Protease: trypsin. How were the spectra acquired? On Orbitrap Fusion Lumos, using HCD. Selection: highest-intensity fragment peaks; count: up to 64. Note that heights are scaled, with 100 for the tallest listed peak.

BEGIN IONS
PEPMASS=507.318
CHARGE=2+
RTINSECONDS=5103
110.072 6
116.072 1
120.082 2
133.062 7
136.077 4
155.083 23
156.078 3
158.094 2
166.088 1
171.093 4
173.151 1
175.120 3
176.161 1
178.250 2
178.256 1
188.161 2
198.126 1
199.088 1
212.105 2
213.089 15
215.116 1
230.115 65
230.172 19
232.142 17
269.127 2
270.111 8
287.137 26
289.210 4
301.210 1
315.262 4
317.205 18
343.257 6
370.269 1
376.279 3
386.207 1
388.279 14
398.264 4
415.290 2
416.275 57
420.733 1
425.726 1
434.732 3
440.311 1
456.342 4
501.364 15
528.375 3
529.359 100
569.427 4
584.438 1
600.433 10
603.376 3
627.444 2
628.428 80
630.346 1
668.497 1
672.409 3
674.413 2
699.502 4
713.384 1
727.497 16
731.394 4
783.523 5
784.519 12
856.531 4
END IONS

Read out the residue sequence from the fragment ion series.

Converting the precursor at m/z 507.318 (2+) to neutral mass gives 1012.621 Da.

y ladder as read from the C-terminus, with water plus a proton (19.018) as the base:
y1 133.062: +114.044 = N
y2 230.115: +97.053 = P
y3 287.137: +57.022 = G
y4 386.207: +99.070 = V
From the final y ion to the full peptide (MH+): 627.42 = a gap, left open

b series, read from the N-terminus, starting from a proton (1.007):
b1 317.205: +316.198 = S with the terminal +229.16
b2 416.275: +99.070 = V
b3 529.359: +113.084 = L/I
b4 628.428: +99.069 = V
b5 727.497: +99.069 = V
b6 784.519: +57.022 = G
The gap from the last b ion to the whole peptide (MH+, less water) is 211.10, which corresponds to possibly N + P

Peptide: (tmt)-SVIVVGPN | calculated mass: 1012.612 Da. Telling L from I takes more than these masses.

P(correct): 99%
Fragment ions: 529.359 -> b3+ | 628.428 -> b4+ | 230.115 -> y2+ | 416.275 -> b2+ | 287.137 -> y3+ | 155.083 -> internal GP | 230.172 -> whole tag | 317.205 -> b1+ | 727.497 -> b5+ | 501.364 -> a3+ | 213.089 -> y2-NH3+ | 388.279 -> a2+ | 784.519 -> b6+ | 600.433 -> a4+ | 270.111 -> y3-NH3+ | 133.062 -> y1+ | 289.210 -> a1+ | 398.264 -> b2-H2O+ | 699.502 -> a5+ | 212.105 -> y2-H2O+ | 269.127 -> y3-H2O+ | 386.207 -> y4+